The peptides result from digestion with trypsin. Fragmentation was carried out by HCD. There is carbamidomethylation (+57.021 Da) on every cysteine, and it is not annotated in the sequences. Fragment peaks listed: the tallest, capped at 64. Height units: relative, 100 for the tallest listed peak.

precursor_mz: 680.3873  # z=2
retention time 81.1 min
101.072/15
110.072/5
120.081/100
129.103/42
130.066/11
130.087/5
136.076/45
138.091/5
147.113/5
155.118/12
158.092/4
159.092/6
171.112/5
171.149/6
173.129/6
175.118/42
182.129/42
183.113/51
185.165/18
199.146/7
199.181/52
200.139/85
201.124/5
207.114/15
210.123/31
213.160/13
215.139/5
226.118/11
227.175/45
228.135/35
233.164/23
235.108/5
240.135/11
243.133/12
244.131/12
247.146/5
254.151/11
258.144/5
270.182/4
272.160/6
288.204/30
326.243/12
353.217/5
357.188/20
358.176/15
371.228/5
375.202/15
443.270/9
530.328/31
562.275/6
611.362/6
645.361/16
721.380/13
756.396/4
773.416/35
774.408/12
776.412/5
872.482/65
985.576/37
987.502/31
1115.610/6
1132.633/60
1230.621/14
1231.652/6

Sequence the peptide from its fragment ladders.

From precursor m/z 680.3873 and charge 2+, the neutral mass comes to 1358.760 Da.

In the y series, reading runs from the C-terminus and begins at water plus a proton (19.018):
y1 175.118: +156.100 = R
y2 288.204: +113.086 = L/I
y4 530.328: +242.124 = a gap that could be E + L/I, or K + N
y5 645.361: +115.033 = D
y6 773.416: +128.055 = Q
y7 872.482: +99.066 = V
y8 985.576: +113.094 = L/I
y9 1132.633: +147.057 = F
Remainder from the last y ion to MH+: 227.13 = a gap that could be A + R, or L/I + N, or Q + V

For the b series, read from the N-terminus and start from a proton (1.007):
b2 228.135: +227.128 = a gap that could be A + R, or L/I + N, or Q + V
b3 375.202: +147.067 = F

Result: [227.128]FLVQD[242.124]LR, incomplete where a mass is shown. Read L as L or I.

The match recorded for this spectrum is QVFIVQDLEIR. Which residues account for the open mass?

- QV: calculated 227.127, observed 227.128
- LE: calculated 242.127, observed 242.124
Calculated mass 1358.756 Da; observed 1358.760 Da.

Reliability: almost certain, 99%
Explained peaks:
120.08 imm(F)
200.14 a(2)
872.48 y(7)
1132.63 y(9)
175.12 y(1)
985.58 y(8)
773.42 y(6)
228.14 b(2)
210.12 b(2)-H2O
530.33 y(4)
288.20 y(2)
357.19 b(3)-H2O
185.17 int IV-CO
645.36 y(5)
358.18 b(3)-NH3
101.07 a(1)
375.20 b(3)
213.16 int IV
243.13 int LE
1115.61 y(9)-NH3
215.14 int LE-CO
247.15 int VF
158.09 y(1)-NH3
756.40 y(6)-NH3